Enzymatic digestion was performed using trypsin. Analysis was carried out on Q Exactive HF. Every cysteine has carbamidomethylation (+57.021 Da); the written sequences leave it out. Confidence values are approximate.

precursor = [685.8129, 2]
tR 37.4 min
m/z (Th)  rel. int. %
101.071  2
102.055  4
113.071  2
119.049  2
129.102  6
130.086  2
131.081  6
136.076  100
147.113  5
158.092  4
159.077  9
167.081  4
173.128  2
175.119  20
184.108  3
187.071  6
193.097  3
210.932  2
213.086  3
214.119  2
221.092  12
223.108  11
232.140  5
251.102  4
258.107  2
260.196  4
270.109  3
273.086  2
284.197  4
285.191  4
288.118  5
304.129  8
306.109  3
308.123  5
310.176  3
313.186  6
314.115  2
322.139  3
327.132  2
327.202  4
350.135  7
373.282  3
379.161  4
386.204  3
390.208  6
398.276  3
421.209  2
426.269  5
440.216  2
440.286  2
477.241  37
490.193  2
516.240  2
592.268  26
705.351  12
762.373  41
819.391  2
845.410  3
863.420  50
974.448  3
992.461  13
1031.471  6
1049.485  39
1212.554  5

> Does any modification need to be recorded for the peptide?
No modification to report.

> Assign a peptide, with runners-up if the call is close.
  ASYGETGLDSSAGR [0.99]

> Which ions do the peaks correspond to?
- 102.055: Imm-E
- 131.081: a2
- 136.076: Imm-Y
- 158.092: y1-NH3
- 159.077: b2
- 175.119: y1
- 187.071: int. GE
- 193.097: int. YG-CO
- 221.092: int. YG
- 223.108: int. SY-CO
- 232.140: y2
- 251.102: int. SY
- 270.109: int. GET-H2O
- 288.118: int. GET
- 304.129: b3-H2O
- 308.123: int. SYG
- 322.139: b3
- 350.135: int. YGE
- 379.161: b4
- 390.208: y4
- 477.241: y5
- 490.193: b5-H2O
- 516.240: y11-H2O^2+
- 592.268: y6
- 705.351: y7
- 762.373: y8
- 845.410: y9-H2O
- 863.420: y9
- 974.448: y10-H2O
- 992.461: y10
- 1031.471: y11-H2O
- 1049.485: y11
- 1212.554: y12

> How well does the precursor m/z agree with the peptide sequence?
The error is +0.2 ppm relative to the theoretical m/z of 685.8128.

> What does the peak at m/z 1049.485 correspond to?
The ion y11 accounts for m/z 1049.485: the last 11 residues (GETGLDSSAGR), charge 1+.

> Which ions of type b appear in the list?
b2, b3 and b4.

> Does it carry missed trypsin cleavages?
No site was missed.